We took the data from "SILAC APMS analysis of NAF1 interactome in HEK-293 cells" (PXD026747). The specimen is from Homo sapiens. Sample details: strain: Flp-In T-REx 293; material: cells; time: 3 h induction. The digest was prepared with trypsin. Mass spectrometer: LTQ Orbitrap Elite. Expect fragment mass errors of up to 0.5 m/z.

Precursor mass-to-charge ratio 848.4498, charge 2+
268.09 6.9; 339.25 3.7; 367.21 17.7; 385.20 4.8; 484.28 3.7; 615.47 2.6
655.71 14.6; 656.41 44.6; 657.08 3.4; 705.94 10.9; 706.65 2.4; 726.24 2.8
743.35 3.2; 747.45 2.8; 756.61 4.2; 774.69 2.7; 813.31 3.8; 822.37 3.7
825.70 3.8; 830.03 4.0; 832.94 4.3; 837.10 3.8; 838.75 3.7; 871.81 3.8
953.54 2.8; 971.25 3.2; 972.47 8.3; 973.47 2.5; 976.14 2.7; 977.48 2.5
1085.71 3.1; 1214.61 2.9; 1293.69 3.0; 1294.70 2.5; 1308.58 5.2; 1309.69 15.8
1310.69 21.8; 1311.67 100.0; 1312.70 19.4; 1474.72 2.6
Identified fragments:
268.09  b3-H2O+
367.21  b4-H2O+
385.20  b4+
484.28  y4+
615.47  y5+
656.41  y11++
705.94  y12++
743.35  y6+
747.45  y13-H2O++
756.61  y13++
953.54  b9+
972.47  y8+
973.47  y8+ M+1
1085.71  y9+
1214.61  y10+
1293.69  y11-H2O+
1311.67  y11+
1312.70  y11+ M+1
1474.72  b13+
Putative peptide: ALTVPELTQQMFDAK(+4.03) (confident)
Modified residues: a SILAC label on K15
Mass error: -0.0 ppm
Share of listed intensity explained: 68%
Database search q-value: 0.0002
Observed mass: 1694.885 Da
Residues whose order the peaks leave open: A1-L2, T8-Q9, F12-D13, A14-K15